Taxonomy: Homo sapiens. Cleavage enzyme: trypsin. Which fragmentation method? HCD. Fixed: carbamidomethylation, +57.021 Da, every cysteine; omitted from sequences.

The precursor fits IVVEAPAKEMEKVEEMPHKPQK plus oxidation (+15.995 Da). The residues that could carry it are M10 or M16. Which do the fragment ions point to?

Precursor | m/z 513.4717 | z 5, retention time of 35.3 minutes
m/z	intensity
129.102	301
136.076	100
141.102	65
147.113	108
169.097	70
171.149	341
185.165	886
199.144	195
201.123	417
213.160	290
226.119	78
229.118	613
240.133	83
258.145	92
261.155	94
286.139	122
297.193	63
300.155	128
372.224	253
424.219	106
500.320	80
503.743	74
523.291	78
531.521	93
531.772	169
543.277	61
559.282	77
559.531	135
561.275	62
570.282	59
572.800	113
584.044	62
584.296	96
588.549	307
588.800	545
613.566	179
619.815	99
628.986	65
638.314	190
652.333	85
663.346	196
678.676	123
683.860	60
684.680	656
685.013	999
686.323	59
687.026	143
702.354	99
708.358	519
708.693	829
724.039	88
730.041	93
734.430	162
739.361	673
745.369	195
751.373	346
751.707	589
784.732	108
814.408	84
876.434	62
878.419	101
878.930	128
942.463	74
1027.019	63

The site is M16, and the peptide is written IVVEAPAKEMEKVEEM(+15.99)PHKPQK. The modification must be on M16, not on M10, to fit y9(2+) at 570.282, y10(2+) at 619.815 and y11(2+) at 683.860.

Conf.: confident, 99%
Interpreted peaks: 129.102 y1-18; 147.113 y1; 185.165 a2; 213.160 b2; 240.133 int. APA; 258.145 y2-17; 297.193 int. PAK; 300.155 int. VEA; 372.224 y3; 500.320 y4; 561.275 y9-18(2+); 570.282 y9(2+); 619.815 y10(2+); 652.333 y16(3+); 683.860 y11(2+); 684.680 y17(3+); 685.013 y17(3+) 13C; 708.358 y18(3+); 708.693 y18(3+) 13C; 734.430 y6; 751.373 y19(3+); 751.707 y19(3+) 13C; 878.419 y14(2+); 942.463 y15(2+)